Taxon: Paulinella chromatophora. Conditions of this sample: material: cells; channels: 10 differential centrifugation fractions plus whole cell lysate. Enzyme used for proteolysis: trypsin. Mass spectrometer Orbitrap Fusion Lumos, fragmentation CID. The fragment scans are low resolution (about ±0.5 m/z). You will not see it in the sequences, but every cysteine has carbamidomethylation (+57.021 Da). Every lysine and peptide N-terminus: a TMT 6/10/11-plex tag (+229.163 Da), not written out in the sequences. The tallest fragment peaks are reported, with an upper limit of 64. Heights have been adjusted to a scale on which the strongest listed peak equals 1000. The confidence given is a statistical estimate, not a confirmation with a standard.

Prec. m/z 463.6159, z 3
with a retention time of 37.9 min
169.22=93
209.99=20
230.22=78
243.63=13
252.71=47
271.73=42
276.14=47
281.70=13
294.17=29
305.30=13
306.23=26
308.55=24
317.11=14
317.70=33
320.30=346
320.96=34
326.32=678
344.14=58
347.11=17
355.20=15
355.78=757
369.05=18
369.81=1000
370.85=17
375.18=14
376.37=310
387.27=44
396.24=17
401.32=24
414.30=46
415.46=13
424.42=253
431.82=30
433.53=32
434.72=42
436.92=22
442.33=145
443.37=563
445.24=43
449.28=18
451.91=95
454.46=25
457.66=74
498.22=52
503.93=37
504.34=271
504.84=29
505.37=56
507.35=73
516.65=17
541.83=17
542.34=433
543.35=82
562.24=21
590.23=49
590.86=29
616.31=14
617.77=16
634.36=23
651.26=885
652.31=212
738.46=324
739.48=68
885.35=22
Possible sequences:
  IAQPVM(+15.99)QK, almost certain, 99%
Mods: oxidation on M6
Chemical formula: C56[13C]8H111N13[15N]2O16S
Monoisotopic mass: 1387.8263 Da
Precursor mass error: -0.3 ppm
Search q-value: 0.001
Residues whose order the peaks leave open: I1-A2
Labelled peaks:
169.22=93 "?"
209.99=20 "?"
230.22=78 "?"
243.63=13 "?"
252.71=47 "y2++"
271.73=42 "?"
276.14=47 "?"
281.70=13 "?"
294.17=29 "?"
305.30=13 "?"
306.23=26 "?"
308.55=24 "?"
317.11=14 "?"
317.70=33 "?"
320.30=346 "b4++"
320.96=34 "?"
326.32=678 "y3++"
344.14=58 "?"
347.11=17 "?"
355.20=15 "?"
355.78=757 "?"
369.05=18 "?"
369.81=1000 "b5++"
370.85=17 "?"
375.18=14 "?"
376.37=310 "y1"
387.27=44 "?"
396.24=17 "?"
401.32=24 "?"
414.30=46 "b2"
415.46=13 "b2 iso1"
424.42=253 "y5++"
431.82=30 "?"
433.53=32 "?"
434.72=42 "?"
436.92=22 "?"
442.33=145 "?"
443.37=563 "b6++"
445.24=43 "?"
449.28=18 "?"
451.91=95 "?"
454.46=25 "?"
457.66=74 "?"
498.22=52 "?"
503.93=37 "?"
504.34=271 "y2"
504.84=29 "?"
505.37=56 "?"
507.35=73 "b7++"
516.65=17 "?"
541.83=17 "?"
542.34=433 "b3"
543.35=82 "b3 iso1"
562.24=21 "?"
590.23=49 "?"
590.86=29 "?"
616.31=14 "?"
617.77=16 "?"
634.36=23 "y3-NH3"
651.26=885 "y3"
652.31=212 "y3 iso1"
738.46=324 "b5"
739.48=68 "b5 iso1"
885.35=22 "?"